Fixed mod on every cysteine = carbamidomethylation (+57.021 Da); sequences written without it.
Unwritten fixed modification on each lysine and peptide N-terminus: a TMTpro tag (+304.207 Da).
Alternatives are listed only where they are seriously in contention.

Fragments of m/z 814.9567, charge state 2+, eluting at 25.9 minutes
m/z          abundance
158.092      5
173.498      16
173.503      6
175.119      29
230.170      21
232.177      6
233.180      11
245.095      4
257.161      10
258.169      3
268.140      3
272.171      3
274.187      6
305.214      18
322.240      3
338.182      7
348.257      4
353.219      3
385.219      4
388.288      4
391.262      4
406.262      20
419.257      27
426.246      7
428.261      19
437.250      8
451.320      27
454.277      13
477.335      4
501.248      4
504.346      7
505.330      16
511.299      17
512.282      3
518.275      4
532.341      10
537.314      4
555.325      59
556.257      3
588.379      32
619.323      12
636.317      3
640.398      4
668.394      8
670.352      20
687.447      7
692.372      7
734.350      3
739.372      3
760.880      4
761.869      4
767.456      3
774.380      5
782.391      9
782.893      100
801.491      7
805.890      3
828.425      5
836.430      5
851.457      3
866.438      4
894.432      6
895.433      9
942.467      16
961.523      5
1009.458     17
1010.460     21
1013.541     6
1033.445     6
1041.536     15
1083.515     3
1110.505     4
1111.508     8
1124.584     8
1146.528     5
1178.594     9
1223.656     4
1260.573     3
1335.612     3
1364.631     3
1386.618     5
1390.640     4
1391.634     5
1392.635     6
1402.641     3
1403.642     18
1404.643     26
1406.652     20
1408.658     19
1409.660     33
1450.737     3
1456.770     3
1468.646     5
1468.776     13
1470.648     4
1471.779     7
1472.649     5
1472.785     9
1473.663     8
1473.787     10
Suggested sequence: TVYCNVHK
Est. probability: 0.99
Could also be: none found
Modified residues: only the fixed ones; Calculated monoisotopic mass: 1627.9001 Da; Precursor mass error: -0.8 ppm; Share of listed intensity explained: 20%; Bond coverage: 7 of 7; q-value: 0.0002; Stretches of unproven order: none
Explained peaks:
305.21 cleaved tag
406.26 b1
451.32 y1
477.34 a2
505.33 b2
588.38 y2
640.40 a3
668.39 b3
687.45 y3
801.49 y4
828.43 b4
942.47 b5
961.52 y5
1013.54 a6
1041.54 b6
1124.58 y6
1178.59 b7
1223.66 y7
Likely co-fragmented peptide: NLCSDDTPM[Oxidation]VR [z=2] - y1 175.12, y2 274.19, y4 518.28, b2 532.34, y5 619.32, b3 692.37, y6 734.35, b5 894.43, b6 1009.46, b7 1110.51

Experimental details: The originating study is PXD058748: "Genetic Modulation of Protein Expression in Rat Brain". Organism of origin: Rattus norvegicus. Experimental condition: material: whole brain. The digest was prepared with trypsin. Spectra were recorded on Orbitrap Fusion using HCD fragmentation.